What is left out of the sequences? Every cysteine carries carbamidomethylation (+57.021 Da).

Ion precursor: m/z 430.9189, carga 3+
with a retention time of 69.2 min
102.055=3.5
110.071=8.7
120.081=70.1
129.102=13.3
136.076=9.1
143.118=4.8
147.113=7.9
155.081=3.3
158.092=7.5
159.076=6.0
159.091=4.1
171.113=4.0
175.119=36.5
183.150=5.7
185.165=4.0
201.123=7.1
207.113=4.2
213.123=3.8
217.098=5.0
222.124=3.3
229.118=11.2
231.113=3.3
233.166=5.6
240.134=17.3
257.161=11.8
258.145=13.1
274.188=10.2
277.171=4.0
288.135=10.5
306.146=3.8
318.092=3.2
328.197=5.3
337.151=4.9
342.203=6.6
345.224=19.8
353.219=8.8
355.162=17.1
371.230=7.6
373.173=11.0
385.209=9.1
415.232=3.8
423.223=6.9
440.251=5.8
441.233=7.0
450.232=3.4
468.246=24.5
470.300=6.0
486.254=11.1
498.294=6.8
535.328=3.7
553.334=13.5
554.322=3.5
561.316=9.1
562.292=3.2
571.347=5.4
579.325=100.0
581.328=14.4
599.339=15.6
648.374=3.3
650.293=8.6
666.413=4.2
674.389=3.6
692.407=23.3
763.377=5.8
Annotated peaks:
- y1, 175.12
- y2, 274.19
- y3, 345.22
- y5, 579.33
- y6, 692.41
- b2, 258.15
- b3, 373.17
- b4, 486.25
- b5, 599.34
- y1-NH3, 158.09
- y2-NH3, 257.16
- y3-NH3, 328.20
- y4-NH3, 415.23
- y5-H2O, 561.32
- b2-H2O, 240.13
- b3-H2O, 355.16
- b4-H2O, 468.25
- b5-H2O, 581.33
- a1, 102.06
- a5, 571.35
- int AV-CO, 143.12
- int SA, 159.08
- int AV, 171.11
- int DL-CO, 201.12
- int DL, 229.12
- int FSA-H2O, 288.14
- int FSA, 306.15
- int DLI, 342.20
- int KDLI, 470.30
- F immonium, 120.08
Leading candidate: EKDLIIFSAVR (almost certain)
Mods: none; Elemental formula: C59H99N15O17; Precursor mass error: +0.4 ppm; Bonds covered: 8 of 10; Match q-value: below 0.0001; Neutral mass: 1289.735 Da; Residues whose order the peaks leave open: E1-K2, F7-S8

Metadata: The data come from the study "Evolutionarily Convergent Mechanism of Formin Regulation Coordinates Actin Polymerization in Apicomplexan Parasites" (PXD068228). The analysed material came from Toxoplasma gondii ME49. The sample: strain: ME49; extract: in-gel tryptic digest. enzyme=trypsin. Instrument | Orbitrap Eclipse.